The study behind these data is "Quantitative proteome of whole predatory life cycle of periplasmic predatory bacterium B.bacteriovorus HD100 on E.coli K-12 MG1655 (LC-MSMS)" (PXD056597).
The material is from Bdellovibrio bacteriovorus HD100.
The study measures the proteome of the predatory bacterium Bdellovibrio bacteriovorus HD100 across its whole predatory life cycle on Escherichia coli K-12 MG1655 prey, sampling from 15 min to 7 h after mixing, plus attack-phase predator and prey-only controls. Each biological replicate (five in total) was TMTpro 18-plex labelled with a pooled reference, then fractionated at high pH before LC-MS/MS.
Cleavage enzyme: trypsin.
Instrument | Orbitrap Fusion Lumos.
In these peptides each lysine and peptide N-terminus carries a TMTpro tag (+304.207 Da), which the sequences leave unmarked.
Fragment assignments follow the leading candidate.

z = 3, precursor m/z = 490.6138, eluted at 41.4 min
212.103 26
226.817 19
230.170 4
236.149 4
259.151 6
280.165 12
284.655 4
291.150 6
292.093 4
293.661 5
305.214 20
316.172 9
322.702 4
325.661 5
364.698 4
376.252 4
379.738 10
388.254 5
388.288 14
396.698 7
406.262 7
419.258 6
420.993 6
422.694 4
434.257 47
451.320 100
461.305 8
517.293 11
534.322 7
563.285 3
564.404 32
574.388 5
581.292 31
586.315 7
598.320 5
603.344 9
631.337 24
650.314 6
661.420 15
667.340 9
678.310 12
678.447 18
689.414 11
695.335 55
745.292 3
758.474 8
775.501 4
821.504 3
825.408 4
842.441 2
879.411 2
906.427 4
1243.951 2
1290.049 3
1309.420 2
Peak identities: 451.32 (y1 +K); 564.40 (y2 +I); 678.45 (y3 +N); 775.50 (y4 +P); 388.25 (y4^2+); 434.26 (b1 +E); 581.29 (b2 +M[Oxidation]); 695.34 (b3 +N); 906.43 (b5 +PN); 661.42 (y3-17); 758.47 (y4-17); 379.74 (y4-17^2+); 517.29 (b2-64); 563.29 (b2-18); 631.34 (b3-64); 678.31 (b3-17); 406.26 (a1); 667.34 (a3); 212.10 (NP internal); 305.21 (intact tag)
Top candidate: EM[Oxidation]NPNIK (prob. 99%)
Calculated mass: 1468.8205 Da
Precursor mass error: -0.6 ppm
Explained intensity: 68%
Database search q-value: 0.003
Taxon: Bdellovibrio bacteriovorus